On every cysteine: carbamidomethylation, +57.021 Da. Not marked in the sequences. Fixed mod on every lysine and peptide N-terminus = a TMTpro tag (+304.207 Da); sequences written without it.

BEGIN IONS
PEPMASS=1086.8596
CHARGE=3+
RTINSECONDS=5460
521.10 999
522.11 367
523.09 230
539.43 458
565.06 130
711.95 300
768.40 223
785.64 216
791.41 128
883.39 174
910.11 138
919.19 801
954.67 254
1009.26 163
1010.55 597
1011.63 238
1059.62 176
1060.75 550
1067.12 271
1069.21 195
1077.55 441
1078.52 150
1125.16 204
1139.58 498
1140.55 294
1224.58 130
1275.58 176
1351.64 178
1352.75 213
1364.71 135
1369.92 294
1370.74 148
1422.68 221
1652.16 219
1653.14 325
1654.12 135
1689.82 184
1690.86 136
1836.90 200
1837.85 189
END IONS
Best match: YLGDASVEPDPLQM(ox)PTFPPDYGFPER - 90%
PTMs: oxidation on M14
Bond coverage: 9 of 25
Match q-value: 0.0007
Source protein: NADH dehydrogenase [ubiquinone] 1 beta subcomplex subunit 7 (NDUFB7, P17568)
Protein's organism: Homo sapiens
Stretches of unproven order: Y1-V7, P9-D10, P11-Q13, P15-T16, Y21-R26
Matched peaks:
539.43,y9++
711.95,y12++
768.40,y6
785.64,y13++
883.39,y7
910.11,b14-H2O++
919.19,b14++
954.67,y16++
1009.26,b16-H2O++
1010.55,b7
1011.63,b7 iso1
1060.75,y18++
1077.55,y9
1078.52,y9 iso1
1125.16,y19++
1139.58,b8
1140.55,b8 iso1
1224.58,y10
1351.64,b10
1422.68,y12
1689.82,b13
1690.86,b13 iso1
1836.90,b14
1837.85,b14 iso1

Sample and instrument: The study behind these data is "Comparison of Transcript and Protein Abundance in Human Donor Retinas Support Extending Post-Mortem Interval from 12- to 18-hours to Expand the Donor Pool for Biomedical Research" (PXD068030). The sample under study is from Homo sapiens. Experimental condition: material: retina (macular punch inferior to fovea); mixed in multiplex: post-mortem interval 12 h and 18 h, 7 donors; fraction: high pH fraction 22% acetonitrile. Enzyme used for proteolysis: trypsin. Which instrument and fragmentation? Orbitrap Eclipse and CID. MS2 resolution: low (0.5 m/z tolerance).